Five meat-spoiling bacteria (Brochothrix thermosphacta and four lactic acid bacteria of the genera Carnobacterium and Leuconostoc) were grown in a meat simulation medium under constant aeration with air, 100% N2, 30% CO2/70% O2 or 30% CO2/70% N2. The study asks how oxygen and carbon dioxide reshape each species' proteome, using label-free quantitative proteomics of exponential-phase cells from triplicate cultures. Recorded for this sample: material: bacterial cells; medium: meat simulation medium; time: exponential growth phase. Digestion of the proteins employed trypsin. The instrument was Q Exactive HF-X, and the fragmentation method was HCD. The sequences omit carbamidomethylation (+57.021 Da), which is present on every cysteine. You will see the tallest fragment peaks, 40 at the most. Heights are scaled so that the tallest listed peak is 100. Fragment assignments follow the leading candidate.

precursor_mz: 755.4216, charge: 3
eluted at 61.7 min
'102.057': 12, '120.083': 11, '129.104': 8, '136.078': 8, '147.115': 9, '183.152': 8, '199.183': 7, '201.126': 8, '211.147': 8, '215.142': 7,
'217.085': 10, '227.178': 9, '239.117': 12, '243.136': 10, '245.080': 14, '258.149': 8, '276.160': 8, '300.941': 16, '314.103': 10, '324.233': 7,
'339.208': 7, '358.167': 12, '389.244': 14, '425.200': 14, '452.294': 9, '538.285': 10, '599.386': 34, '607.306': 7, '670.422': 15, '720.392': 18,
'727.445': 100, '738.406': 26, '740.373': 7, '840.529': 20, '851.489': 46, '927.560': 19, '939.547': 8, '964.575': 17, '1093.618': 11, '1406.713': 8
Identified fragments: 147.115 (y1), 276.160 (y2), 389.244 (y3), 599.386 (y5), 670.422 (y6), 727.445 (y7), 840.529 (y8), 927.560 (y9), 239.117 (b2), 425.200 (b3), 538.285 (b4), 738.406 (b6), 851.489 (b7), 964.575 (b8), 1093.618 (b9), 129.104 (y1-H2O), 258.149 (y2-H2O), 607.306 (b5-H2O), 720.392 (b6-H2O), 1406.713 (b12-H2O), 183.152 (internal PI-CO), 199.183 (internal IL-CO), 201.126 (internal IS), 211.147 (internal PI), 215.142 (internal LE-CO), 217.085 (internal ES), 227.178 (internal IL), 243.136 (internal LE), 245.080 (internal ED), 324.233 (internal PII), 339.208 (internal IGAP), 358.167 (internal LED), 102.057 (imm(E))
Candidate sequences:
1. THWISILLEDESIGAPIIEK, probability 99%
Mods: none
Elemental formula: C104H166N24O32
Mass error: +14.5 ppm
Share of listed intensity explained: 88%
Bond coverage: 15 of 19
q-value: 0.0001
Neutral mass: 2263.243 Da